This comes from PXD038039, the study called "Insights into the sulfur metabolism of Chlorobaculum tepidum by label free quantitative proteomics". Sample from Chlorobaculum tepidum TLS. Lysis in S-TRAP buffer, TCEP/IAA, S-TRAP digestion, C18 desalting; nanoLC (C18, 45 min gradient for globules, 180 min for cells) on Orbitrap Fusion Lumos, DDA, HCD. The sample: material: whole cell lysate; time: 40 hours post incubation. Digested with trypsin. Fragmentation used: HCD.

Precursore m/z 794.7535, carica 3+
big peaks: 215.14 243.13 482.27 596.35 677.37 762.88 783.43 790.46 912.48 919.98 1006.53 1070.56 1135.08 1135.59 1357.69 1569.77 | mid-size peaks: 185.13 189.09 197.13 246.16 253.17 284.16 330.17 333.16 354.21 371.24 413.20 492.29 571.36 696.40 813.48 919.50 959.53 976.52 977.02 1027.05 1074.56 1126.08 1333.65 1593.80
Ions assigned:
- y2 +AR, 246.16
- y4 +FV, 492.29
- y6 +GQ, 677.37
- y7 +I, 790.46
- y8 +E, 919.50
- y9 +S, 1006.53
- y12 +GFF, 1357.69
- y14 +PN(deam), 1569.77
- y16 2+ +IR, 919.98
- y17 2+ +I, 976.52
- y18 2+ +T, 1027.05
- y19 2+ +S, 1070.56
- y20 2+ +E, 1135.08
- b2 +IE, 243.13
- b3 +S, 330.17
- b7, 813.48
- y10-H2O, 1135.59
- y20-H2O 2+, 1126.08
- b4-H2O, 413.20
- a2, 215.14
- int. ST, 189.09
- int. GQF, 333.16
- int. IRPN(deam), 482.27
- y17 2+ M+1, 977.02
Shortlist:
#1 IESTIIRPN(deam)GFFSEIGQFVAR (95%)
Calculated mass: 2381.2379 Da
Cleavages seen: 13 of 20
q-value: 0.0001
From protein: NAD(P)-binding domain-containing protein (CT0483, Q8KF49)
Residues whose order the peaks leave open: I6-R7, P8-N9, G10-F12, G16-Q17, F18-V19, A20-R21